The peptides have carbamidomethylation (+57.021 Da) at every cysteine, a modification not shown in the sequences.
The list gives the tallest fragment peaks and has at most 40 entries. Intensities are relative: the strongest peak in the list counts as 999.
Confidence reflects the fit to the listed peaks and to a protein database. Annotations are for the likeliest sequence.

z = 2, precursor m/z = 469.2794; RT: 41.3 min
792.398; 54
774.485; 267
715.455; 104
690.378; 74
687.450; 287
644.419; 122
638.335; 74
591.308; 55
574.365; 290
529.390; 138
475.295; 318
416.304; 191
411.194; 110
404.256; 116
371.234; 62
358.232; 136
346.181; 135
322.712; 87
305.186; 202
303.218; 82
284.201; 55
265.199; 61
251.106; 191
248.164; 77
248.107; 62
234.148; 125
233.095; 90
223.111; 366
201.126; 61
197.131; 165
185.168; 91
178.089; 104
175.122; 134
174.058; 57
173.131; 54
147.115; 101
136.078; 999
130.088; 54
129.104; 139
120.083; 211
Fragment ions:
| m/z | ion |
|---|---|
| 147.115 | y(1)+ |
| 234.148 | y(2)+ |
| 305.186 | y(3)+ |
| 404.256 | y(4)+ |
| 475.295 | y(5)+ |
| 574.365 | y(6)+ |
| 687.450 | y(7)+ |
| 774.485 | y(8)+ |
| 251.106 | b(2)+ |
| 129.104 | y(1)-H2O+ |
| 130.088 | y(1)-NH3+ |
| 233.095 | b(2)-H2O+ |
| 346.181 | b(3)-H2O+ |
| 223.111 | a(2)+ |
| 173.131 | internal SL-CO |
| 201.126 | internal SL |
| 284.201 | internal LVA |
| 371.234 | internal SLVA |
| 136.078 | Imm-Y |
Best candidate: YSLVAVASK, 0.99
Elemental formula: C43H72N10O13 | Cleavages seen: 8 of 8 | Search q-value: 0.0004 | From protein: DNA-directed RNA polymerase subunit omega (rpoZ, A0A291KIU7) | Protein positions: 18-26 | Species: Brochothrix thermosphacta | Precursor neutral mass: 936.544 Da

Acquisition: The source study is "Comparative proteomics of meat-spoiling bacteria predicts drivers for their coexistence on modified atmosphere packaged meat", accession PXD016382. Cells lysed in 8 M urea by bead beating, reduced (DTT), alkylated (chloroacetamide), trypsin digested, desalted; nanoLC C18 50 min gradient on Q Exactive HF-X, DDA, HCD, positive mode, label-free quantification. Experimental condition: material: bacterial cells; medium: meat simulation medium; time: exponential growth phase. Protease for the digest: trypsin. Measured on Q Exactive HF-X (HCD).